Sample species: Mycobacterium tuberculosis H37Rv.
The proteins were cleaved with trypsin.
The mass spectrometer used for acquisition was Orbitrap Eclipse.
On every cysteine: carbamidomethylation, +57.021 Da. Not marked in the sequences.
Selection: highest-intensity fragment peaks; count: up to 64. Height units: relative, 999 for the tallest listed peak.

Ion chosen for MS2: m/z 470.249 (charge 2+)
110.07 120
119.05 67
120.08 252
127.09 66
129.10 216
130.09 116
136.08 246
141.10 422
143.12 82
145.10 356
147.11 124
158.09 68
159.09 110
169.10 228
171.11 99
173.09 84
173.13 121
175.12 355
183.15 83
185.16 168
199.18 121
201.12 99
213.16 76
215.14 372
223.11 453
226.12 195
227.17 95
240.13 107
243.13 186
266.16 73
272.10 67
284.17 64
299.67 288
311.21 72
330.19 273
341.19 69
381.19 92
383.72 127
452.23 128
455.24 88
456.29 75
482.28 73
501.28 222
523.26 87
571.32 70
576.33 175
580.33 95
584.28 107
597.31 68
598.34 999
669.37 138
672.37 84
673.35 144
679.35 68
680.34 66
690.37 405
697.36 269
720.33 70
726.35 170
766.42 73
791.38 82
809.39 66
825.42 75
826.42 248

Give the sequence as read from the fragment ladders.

Converting the precursor at m/z 470.249 (2+) to neutral mass gives 938.483 Da.

y-ion ladder, read starting at the C-terminus, from H2O plus a proton (19.018):
y1 147.11: +128.09 = K
y2 284.17: +137.06 = H
y3 341.19: +57.02 = G
y4 455.24: +114.05 = N
y5 584.28: +129.04 = E
y6 697.36: +113.08 = L/I
Beyond the last y ion, up to the whole peptide (MH+): 242.13 = possibly E + L/I, or K + N (order not shown)

Partial sequence: (242.13 Da)LENGHK. Mass does not tell L from I, so L stands for either.

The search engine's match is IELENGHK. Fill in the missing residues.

IE weighs 242.127, for the gap of 242.13.
The peptide's calculated mass is 938.482 Da.

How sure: 99%
Matched peaks:
  147.11 y1
  284.17 y2
  341.19 y3
  455.24 y4
  584.28 y5
  697.36 y6
  243.13 b2
  129.10 y1-H2O
  130.09 y1-NH3
  266.16 y2-H2O
  679.35 y6-H2O
  680.34 y6-NH3
  215.14 a2
  110.07 imm H